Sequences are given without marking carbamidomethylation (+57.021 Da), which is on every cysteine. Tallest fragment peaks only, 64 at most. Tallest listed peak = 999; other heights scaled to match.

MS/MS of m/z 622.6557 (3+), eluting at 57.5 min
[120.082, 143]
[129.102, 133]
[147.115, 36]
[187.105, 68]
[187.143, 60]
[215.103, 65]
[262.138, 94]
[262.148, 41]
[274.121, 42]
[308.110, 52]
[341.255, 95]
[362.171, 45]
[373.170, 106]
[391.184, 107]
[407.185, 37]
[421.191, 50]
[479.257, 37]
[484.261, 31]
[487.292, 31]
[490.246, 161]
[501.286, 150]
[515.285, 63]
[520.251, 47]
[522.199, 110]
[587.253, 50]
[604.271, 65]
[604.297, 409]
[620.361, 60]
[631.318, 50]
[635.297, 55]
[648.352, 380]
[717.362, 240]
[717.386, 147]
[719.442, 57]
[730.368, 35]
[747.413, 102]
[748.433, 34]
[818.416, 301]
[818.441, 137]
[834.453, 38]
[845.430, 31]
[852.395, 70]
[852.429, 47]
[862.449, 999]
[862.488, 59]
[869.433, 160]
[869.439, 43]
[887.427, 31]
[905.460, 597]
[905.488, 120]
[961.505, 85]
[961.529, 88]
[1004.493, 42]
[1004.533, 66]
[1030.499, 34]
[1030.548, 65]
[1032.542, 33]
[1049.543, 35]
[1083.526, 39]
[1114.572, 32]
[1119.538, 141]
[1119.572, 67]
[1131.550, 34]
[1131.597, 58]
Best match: KVICFVDVSTLNVEDK
Chance of being right: 0.99
Other contenders: none close
PTMs: only the fixed ones | Calculated monoisotopic mass: 1864.9605 Da | Share of listed intensity explained: 71% | Measured neutral mass: 1864.945 Da
Assignments: 147.115 (y1), 262.138 (y2), 391.184 (y3), 490.246 (y4), 604.297 (y5), 717.386 (y6), 818.416 (y7), 905.460 (y8), 1004.533 (y9), 1119.538 (y10), 869.439 (y15++), 341.255 (b3), 501.286 (b4), 648.352 (b5), 747.413 (b6), 862.449 (b7), 961.529 (b8), 129.102 (y1-H2O), 373.170 (y3-H2O), 484.261 (b4-NH3), 631.318 (b5-NH3), 845.430 (b7-NH3), 1030.548 (b9-H2O), 1131.597 (b10-H2O), 620.361 (a5), 834.453 (a7), 215.103 (internal VD), 274.121 (internal IC), 362.171 (internal FVD), 421.191 (internal ICF), 522.199 (internal CFVD), 120.082 (immonium F)

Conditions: The study's record names Pan troglodytes and Pongo pygmaeus. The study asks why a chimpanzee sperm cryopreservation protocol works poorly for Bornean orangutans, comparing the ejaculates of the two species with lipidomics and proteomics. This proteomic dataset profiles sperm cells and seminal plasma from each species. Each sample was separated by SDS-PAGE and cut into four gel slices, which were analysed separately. Experimental condition: material: sperm cells. Cleaved with trypsin. The instrument was Orbitrap Fusion.